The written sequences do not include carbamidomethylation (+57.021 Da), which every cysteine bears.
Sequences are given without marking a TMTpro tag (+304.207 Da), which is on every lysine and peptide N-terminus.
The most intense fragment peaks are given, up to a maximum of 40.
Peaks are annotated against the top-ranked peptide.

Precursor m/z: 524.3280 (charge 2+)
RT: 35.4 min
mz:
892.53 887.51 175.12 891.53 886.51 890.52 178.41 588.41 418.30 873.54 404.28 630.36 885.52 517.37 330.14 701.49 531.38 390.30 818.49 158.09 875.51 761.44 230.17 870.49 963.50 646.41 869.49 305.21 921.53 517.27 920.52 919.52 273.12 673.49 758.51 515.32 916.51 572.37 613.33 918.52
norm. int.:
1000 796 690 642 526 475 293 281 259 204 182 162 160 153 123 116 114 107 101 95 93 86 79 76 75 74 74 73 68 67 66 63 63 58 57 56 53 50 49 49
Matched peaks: y1-NH3 = 158.09; y1 = 175.12; y2-NH3 = 273.12; intact tag = 305.21; y3-NH3 = 330.14; a1 = 390.30; b1 = 418.30; precursor-H2O²⁺ = 515.32; y5 = 517.27; b2 = 531.38; b3 = 588.41; y6-NH3 = 613.33; y6 = 630.36; a4 = 673.49; b4 = 701.49; b5 = 758.51; b6 = 873.54
First choice: ILGIGDR (toss-up, 60%) / ILGLGDR (long shot, 30%)
Neutral mass: 1046.641 Da

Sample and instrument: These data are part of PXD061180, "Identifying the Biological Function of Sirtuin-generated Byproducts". Sample source (organism): Homo sapiens. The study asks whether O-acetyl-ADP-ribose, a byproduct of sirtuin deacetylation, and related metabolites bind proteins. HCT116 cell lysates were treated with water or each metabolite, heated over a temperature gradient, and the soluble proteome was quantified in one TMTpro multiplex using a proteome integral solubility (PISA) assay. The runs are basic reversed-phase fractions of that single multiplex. Conditions of this sample: strain: HCT116; material: cell lysate; extract: soluble fraction after 48-58 °C heat gradient; multiplexed treatments: water control, O-acetyl-ADP-ribose, ADP-ribose, nicotinamide, NAD, AMP (1 mM each). Digestion: trypsin. MS/MS on Orbitrap Fusion Lumos, fragmentation by HCD.